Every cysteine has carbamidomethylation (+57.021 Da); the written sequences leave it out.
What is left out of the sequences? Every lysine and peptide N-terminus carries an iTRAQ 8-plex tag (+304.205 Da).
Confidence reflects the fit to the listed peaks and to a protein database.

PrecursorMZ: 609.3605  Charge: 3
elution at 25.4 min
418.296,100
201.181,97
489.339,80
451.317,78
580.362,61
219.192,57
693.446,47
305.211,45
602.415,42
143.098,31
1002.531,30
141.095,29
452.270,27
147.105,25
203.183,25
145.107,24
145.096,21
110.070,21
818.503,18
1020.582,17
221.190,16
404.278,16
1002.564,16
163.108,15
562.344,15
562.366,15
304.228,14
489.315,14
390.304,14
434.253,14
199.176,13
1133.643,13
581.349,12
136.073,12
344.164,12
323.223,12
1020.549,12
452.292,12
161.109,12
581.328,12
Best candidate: IALTDN[+0.9840]SIIEK
ID confidence: 95%
Elemental formula: C67[13C]14H140N18[15N]2O26; Precursor mass error: -3.4 ppm; Matched intensity: 48%; Bond coverage: 8 of 10; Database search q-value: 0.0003; Observed mass: 1825.060 Da; Order not shown by the fragments: T4-D5, N6-S7
What each peak is: {"y1": 451.317, "y2": 580.362, "y3": 693.446, "b1": 418.296, "b2": 489.339, "b3": 602.415, "b5": 818.503, "b7": 1020.549, "b8": 1133.643, "y2-H2O": 562.344, "b7-H2O": 1002.531, "a1": 390.304, "whole tag": 305.211}

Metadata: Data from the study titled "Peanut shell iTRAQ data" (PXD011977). organism=Arachis hypogaea. Sample details: run type: fraction series; material: shell; extract: high-pH reversed-phase peptide fraction; itraq channels: mixed treatment conditions. Digestion enzyme: trypsin. Acquisition instrument: TripleTOF 5600.